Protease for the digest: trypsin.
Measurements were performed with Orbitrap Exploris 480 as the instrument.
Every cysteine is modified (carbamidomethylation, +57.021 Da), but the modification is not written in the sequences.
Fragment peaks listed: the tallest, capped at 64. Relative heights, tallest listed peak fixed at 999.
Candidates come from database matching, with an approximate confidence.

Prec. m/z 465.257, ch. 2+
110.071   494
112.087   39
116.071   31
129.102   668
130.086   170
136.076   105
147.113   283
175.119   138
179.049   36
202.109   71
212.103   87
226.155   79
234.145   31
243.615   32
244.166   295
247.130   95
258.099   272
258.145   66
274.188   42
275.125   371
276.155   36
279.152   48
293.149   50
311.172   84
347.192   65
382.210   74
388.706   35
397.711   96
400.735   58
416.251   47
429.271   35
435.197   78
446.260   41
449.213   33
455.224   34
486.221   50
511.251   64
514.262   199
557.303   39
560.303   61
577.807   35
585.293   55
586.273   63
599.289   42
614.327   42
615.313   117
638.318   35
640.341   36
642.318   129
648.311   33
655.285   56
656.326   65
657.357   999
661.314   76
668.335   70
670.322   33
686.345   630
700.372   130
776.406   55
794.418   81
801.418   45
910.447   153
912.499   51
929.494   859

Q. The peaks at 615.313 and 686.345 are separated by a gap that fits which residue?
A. The separation is 71.032, consistent with alanine (A) at residue mass 71.037.

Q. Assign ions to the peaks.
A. y1 (147.113) | y2 (244.166) | y4 (416.251) | y7^2+ (400.735) | b4 (514.262) | b5 (615.313) | b6 (686.345) | y1-18 (129.102) | y1-17 (130.086) | y2-18 (226.155) | b3-17 (382.210) | b6-18 (668.335) | Imm-R-17 (112.087)

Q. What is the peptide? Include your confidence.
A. EIRDTAPK
Reliability: 98%

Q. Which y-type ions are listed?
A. y1, y2, y4 and y7.

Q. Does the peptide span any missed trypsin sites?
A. Cleavage did not occur after R3; the total is 1.

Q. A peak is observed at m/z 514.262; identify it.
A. The m/z 514.262 peak is b4, meaning the first 4 residues (EIRD), charge 1+.